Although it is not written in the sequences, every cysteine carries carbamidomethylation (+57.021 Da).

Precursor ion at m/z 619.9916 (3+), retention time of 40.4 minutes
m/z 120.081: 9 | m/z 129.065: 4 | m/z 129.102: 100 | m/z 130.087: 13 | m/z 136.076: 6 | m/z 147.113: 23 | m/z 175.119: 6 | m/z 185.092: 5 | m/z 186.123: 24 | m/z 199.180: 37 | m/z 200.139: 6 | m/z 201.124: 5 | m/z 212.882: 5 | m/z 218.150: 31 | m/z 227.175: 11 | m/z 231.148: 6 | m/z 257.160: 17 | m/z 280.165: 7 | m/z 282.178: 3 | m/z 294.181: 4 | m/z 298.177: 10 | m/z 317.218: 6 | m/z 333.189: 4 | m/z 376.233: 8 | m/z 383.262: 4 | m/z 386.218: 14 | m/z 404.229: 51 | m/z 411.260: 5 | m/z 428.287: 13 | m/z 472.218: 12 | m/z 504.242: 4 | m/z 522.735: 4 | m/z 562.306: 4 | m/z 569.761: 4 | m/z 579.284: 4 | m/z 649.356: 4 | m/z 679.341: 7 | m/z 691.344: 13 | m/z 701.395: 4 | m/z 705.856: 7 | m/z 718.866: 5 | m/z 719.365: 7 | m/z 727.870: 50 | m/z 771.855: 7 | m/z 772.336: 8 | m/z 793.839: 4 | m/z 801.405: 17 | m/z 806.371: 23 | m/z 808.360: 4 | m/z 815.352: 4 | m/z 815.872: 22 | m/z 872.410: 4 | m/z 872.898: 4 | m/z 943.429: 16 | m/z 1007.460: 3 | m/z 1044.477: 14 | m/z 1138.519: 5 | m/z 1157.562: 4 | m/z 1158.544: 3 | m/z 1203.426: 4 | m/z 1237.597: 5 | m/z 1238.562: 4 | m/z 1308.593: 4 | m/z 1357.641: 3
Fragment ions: y_1+ +K (147.113), y_2+ +A (218.150), y_3+ +V (317.218), y_5+ +NM (562.306), y_6+ +E (691.344), y_7+ +N[Deamidated] (806.371), y_8+ +H (943.429), y_8++ (472.218), y_9+ +T (1044.477), y_10+ +L (1157.562), y_10++ (579.284), y_12++ +SL (679.341), y_13++ +P (727.870), y_14++ +F (801.405), b_2+ +AG (129.065), b_3+ +K (257.160), b_4+ +F (404.229), b_7+ +PSL (701.395), b_13++ (705.856), y_1-H2O+ (129.102), y_1-NH3+ (130.087), y_2-H2O+ (200.139), y_2-NH3+ (201.124), y_13-H2O++ (718.866), b_3-H2O++ (120.081), b_4-H2O+ (386.218), a_4+ (376.233), internal-PS (185.092), internal-GK (186.123), internal-LL-CO (199.180), internal-LL (227.175), internal-PSL-H2O (280.165), internal-PSL (298.177), internal-PSLL (411.260), y_13-H2O++ isotope (719.365)
Shortlist:
  AGKFPSLLTHN[Deamidated]ENMVAK	near certain
Monoisotopic mass: 1856.9455 Da
Error: +4.0 ppm
Share of listed intensity explained: 79%
Backbone bonds with an ion: 14 of 16
Organism: Homo sapiens
Order not shown by the fragments: A1-G2, S6-L7

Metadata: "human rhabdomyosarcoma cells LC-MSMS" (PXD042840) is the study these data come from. The origin of the sample is Homo sapiens. Peptides were produced with trypsin as the protease. Mass spectrometer Q Exactive HF, fragmentation HCD.